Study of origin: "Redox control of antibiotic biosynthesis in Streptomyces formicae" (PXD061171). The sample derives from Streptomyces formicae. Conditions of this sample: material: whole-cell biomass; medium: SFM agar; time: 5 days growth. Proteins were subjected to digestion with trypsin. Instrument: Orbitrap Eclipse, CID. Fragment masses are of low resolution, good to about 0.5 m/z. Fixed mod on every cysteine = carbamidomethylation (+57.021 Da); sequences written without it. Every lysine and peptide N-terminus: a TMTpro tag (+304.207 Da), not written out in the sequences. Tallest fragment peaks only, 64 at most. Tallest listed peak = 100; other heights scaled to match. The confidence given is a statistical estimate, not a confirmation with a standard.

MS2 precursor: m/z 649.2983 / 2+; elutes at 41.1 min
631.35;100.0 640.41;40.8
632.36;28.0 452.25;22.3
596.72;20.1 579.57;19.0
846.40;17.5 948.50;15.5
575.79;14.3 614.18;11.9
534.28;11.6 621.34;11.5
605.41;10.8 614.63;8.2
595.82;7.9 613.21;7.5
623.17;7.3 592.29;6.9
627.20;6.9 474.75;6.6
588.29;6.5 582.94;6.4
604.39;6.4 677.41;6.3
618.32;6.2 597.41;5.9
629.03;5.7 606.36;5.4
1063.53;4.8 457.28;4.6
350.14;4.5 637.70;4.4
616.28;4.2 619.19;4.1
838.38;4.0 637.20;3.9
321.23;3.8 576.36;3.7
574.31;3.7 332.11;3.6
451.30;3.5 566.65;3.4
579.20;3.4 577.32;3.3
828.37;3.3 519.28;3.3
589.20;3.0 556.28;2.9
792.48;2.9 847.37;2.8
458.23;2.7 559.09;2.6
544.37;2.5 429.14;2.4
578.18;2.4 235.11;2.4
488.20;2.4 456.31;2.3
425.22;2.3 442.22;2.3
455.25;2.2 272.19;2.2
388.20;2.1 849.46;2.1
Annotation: 235.11 y2 | 350.14 y3 | 621.34 y6 | 846.40 y9 | 452.25 b1 | 677.41 b4 | 792.48 b5 | 849.46 b6 | 948.50 b7 | 1063.53 b8 | 332.11 y3-H2O | 488.20 y5-H2O | 828.37 y9-H2O | 588.29 b3-H2O | 640.41 parent-H2O++ | 589.20 b3-H2O isotope | 847.37 y9 isotope
Top hit: M[Oxidation]PGADGVDSE
Probability: 0.99
Alternative assignments: none
Mods: oxidation on M1; Mass error: -0.6 ppm; Share of listed intensity explained: 28%; Cleavages seen: 6 of 9; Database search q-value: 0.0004; Source protein: DUF985 domain-containing protein (KY5_4402, A0A291QC97); Location: 173-182; Taxon: Streptomyces formicae; Order not shown by the fragments: P2-A4, S9-E10